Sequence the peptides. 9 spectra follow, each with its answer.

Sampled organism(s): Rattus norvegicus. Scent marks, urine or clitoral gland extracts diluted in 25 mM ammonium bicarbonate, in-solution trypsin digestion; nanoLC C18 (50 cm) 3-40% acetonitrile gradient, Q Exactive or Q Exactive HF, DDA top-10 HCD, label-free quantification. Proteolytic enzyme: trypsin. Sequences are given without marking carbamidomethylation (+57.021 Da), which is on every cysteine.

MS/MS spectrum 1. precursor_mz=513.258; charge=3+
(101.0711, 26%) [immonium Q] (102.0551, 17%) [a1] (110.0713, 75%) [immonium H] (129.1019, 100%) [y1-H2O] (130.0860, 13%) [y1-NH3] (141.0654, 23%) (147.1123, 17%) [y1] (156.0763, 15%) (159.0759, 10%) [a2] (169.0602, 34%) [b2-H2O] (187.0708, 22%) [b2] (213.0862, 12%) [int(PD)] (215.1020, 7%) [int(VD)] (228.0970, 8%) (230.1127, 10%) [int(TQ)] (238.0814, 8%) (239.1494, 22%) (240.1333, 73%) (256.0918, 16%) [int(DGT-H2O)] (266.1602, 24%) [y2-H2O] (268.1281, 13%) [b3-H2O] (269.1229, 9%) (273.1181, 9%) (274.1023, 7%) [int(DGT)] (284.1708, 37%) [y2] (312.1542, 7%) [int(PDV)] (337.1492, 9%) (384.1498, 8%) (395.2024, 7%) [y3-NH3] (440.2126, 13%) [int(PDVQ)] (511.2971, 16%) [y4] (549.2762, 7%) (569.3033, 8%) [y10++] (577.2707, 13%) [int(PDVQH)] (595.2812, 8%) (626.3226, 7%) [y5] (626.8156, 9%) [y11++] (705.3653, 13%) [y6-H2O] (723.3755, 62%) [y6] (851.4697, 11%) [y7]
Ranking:
#1 EGVDGTQKPDVQHK (confidence 99%)
Precursor neutral mass: 1536.752 Da; Residues the ladder does not order: E1-G2, G5-Q7, V11-Q12

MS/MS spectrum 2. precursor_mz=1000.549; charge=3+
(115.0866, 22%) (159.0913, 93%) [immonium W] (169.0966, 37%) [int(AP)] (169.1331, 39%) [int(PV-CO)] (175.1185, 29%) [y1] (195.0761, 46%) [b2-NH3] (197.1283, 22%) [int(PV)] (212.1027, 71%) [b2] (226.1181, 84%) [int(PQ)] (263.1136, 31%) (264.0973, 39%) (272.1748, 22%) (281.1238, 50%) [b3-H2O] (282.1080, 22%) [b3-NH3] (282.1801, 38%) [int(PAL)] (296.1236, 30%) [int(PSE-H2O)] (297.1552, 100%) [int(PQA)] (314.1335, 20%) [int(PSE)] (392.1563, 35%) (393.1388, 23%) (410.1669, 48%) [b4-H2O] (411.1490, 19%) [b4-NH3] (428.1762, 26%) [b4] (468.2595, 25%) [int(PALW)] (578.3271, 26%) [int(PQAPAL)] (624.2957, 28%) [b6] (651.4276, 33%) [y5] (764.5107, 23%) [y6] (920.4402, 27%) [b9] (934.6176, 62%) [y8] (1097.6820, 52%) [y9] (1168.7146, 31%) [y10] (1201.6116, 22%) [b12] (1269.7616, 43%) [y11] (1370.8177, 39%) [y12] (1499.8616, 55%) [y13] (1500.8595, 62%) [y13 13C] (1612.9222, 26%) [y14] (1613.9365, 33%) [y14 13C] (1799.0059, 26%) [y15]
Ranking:
#1 NPSEPVPQAPALWIETTAYGLLHLLLR (confidence 99%)
Precursor neutral mass: 2998.625 Da; Residues the ladder does not order: N1-P2, S3-E4, P5-V6, P7-A9, P10-L12, G20-L21, H23-L26

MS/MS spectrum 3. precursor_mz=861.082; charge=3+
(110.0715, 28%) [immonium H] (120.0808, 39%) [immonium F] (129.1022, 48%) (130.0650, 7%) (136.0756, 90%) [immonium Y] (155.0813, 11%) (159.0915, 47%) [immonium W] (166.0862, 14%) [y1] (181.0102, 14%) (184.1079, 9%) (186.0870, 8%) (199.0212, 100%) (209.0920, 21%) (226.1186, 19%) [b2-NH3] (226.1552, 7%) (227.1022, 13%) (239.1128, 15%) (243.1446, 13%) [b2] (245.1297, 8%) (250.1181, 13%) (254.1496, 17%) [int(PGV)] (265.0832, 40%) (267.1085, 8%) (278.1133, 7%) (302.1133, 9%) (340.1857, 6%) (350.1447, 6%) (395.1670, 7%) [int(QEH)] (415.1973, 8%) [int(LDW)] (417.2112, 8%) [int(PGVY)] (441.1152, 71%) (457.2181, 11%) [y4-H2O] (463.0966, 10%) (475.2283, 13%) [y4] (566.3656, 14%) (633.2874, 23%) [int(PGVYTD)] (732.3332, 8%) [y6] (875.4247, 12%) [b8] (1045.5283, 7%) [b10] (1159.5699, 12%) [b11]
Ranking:
#1 NKPGVYTDVANYLDWIQEHTAF (confidence 90%)
Precursor neutral mass: 2580.224 Da; Residues the ladder does not order: N1-K2, P3-D8, V9-A10, Y12-I16, Q17-E18, H19-A21

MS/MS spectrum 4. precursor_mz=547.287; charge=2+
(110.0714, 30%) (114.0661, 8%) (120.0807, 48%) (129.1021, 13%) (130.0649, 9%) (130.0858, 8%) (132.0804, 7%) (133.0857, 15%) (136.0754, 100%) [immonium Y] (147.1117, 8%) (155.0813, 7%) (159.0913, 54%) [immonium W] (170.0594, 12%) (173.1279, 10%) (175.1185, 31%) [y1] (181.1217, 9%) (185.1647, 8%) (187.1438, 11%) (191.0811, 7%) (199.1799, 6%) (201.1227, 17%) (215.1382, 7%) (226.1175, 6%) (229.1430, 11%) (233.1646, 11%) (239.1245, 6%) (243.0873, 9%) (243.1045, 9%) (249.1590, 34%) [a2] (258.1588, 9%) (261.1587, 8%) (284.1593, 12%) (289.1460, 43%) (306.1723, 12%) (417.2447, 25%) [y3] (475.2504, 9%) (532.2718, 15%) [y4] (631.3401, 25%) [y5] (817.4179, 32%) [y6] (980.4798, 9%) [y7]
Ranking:
#1 LYWVDLER (confidence 99%)
Precursor neutral mass: 1092.559 Da; Residues the ladder does not order: L6-E7

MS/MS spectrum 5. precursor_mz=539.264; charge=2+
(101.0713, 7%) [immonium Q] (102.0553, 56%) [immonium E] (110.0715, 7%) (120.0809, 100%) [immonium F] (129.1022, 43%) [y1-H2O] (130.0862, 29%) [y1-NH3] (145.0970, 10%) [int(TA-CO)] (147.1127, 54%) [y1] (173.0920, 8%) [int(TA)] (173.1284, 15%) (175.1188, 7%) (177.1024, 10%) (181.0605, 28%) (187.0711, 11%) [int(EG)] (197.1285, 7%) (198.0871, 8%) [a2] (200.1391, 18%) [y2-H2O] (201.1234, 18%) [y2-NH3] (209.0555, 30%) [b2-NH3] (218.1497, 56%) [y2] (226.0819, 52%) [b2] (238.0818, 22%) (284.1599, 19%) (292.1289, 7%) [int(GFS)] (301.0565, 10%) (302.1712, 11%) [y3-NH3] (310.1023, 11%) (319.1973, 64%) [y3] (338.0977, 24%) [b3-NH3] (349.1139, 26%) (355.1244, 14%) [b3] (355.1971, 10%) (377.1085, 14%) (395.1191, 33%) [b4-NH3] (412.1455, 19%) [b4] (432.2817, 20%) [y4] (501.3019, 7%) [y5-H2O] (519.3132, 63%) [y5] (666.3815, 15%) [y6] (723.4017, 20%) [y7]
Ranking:
#1 (-17.03)-QNEGFSLTAK (confidence 99%)
Precursor neutral mass: 1076.513 Da; Residues the ladder does not order: Q1-N2

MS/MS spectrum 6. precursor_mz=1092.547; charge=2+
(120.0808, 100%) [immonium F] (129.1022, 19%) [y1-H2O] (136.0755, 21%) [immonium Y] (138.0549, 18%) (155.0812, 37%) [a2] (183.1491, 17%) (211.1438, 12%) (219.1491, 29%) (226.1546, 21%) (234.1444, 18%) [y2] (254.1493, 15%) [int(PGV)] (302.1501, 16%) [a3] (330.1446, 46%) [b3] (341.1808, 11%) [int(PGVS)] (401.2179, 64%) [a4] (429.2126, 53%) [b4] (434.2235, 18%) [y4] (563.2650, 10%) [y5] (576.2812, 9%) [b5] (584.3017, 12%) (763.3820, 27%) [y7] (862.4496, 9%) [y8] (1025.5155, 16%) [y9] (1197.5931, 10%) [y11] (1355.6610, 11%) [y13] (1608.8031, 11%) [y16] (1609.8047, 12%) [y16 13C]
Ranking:
#1 (-17.03)-QAFVFPGVSATAYVSLEAESK (confidence 99%)
Precursor neutral mass: 2183.079 Da; Residues the ladder does not order: Q1-F3, P6-V8, S9-A10, T11-A12, S15-L16, A18-E19, S20-K21

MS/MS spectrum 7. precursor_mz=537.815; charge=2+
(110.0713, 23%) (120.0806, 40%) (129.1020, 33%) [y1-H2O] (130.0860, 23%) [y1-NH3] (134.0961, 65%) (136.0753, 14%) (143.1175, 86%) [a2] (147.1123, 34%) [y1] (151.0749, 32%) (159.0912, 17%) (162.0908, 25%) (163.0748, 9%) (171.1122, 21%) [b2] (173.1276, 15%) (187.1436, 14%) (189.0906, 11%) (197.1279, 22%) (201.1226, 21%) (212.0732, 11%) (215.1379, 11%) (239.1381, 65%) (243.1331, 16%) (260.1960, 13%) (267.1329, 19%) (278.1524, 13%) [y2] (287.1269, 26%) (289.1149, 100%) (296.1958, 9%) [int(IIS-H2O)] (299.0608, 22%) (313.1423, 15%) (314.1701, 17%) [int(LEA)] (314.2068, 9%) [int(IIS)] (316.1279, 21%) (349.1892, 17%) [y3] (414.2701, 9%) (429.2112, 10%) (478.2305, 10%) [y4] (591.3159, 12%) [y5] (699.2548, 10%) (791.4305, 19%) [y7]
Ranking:
#1 GIISLLEAMK (confidence 99%)
Precursor neutral mass: 1073.615 Da; Residues the ladder does not order: G1-I2, S4-L5

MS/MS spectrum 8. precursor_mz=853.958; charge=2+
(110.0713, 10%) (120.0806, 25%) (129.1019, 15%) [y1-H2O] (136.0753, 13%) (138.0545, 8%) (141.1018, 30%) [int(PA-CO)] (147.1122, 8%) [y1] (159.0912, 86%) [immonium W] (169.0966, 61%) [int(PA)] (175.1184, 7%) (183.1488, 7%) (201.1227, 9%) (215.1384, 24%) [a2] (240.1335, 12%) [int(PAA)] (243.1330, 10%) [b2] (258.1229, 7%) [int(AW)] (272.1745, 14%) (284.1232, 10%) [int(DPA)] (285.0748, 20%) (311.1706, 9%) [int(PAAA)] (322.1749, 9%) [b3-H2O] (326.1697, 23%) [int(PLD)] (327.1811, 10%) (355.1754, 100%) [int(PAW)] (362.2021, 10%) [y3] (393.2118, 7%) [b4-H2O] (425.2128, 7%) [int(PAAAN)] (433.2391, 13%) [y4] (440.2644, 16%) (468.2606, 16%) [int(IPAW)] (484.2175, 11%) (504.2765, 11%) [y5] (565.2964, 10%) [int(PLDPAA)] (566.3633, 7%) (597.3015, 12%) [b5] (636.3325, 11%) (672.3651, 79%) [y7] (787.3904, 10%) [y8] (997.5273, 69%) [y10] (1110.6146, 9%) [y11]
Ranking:
#1 EIPAWIPLDPAAANTK (confidence 99%)
Precursor neutral mass: 1705.901 Da; Residues the ladder does not order: E1-I2, P3-W5, P7-L8, P10-A11, N14-T15

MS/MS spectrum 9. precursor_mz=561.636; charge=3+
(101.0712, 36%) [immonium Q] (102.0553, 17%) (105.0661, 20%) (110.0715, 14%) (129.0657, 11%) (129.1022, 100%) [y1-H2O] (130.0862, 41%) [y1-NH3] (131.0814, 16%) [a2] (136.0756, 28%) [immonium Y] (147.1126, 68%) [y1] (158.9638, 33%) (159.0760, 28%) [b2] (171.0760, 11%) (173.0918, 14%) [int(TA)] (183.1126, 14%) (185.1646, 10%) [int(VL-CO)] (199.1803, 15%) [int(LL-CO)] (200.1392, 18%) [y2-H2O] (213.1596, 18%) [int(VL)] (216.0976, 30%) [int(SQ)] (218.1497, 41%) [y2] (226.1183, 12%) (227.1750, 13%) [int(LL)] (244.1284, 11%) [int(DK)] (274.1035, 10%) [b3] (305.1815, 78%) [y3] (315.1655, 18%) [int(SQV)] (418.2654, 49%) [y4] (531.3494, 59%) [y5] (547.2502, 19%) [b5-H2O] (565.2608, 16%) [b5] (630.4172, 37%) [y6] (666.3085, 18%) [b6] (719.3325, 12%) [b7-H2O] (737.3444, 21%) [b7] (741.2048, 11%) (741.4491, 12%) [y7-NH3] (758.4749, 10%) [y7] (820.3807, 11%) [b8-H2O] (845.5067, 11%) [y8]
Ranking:
#1 TGDKYTATSQVLLSAK (confidence 99%)
Precursor neutral mass: 1681.886 Da; Residues the ladder does not order: T1-G2, K4-Y5